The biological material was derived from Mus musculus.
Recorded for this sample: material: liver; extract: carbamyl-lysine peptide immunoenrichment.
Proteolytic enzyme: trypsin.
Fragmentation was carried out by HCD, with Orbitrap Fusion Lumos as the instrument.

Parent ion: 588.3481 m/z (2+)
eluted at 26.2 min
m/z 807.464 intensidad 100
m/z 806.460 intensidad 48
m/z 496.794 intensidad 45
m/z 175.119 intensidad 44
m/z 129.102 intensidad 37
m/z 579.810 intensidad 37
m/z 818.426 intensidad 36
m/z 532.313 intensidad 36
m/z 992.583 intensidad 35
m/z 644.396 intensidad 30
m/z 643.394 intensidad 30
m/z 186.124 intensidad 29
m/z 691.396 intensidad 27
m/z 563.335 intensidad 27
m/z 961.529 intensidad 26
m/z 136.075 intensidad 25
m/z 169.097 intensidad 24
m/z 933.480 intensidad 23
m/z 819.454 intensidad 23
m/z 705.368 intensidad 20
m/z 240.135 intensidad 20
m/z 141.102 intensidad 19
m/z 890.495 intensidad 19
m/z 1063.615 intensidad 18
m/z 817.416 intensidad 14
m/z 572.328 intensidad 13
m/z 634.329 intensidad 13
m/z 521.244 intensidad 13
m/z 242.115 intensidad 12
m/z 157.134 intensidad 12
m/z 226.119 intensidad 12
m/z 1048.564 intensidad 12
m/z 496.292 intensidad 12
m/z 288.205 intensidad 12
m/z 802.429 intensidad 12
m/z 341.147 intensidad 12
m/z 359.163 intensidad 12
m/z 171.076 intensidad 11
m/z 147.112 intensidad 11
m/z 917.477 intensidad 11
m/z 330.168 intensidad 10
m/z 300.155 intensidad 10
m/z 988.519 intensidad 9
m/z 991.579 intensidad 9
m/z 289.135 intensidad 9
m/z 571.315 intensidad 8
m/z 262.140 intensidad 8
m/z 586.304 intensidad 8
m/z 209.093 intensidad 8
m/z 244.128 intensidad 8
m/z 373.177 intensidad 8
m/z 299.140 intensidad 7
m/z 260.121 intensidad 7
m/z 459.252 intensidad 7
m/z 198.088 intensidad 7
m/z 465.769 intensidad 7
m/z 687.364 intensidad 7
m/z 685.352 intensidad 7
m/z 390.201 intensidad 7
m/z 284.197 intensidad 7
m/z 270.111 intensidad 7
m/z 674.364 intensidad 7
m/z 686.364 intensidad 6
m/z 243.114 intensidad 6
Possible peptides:
* LAK(cam)YNQILR (0.90)
Formula: C53H90N16O14
Calculated mass: 1174.6822 Da
Cleavages seen: 5 of 8
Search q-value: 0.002
Source protein: Alpha-enolase (Eno1, P17182)
Position in protein: 404-412
Taxon: Mus musculus
Order taken from the database: L1-A2, N5-I7
Identified fragments: 136.075 immonium Y; 157.134 a2+; 175.119 y1+; 288.205 y2+; 496.292 y7++; 643.394 y5+; 806.460 y6+; 991.579 y7+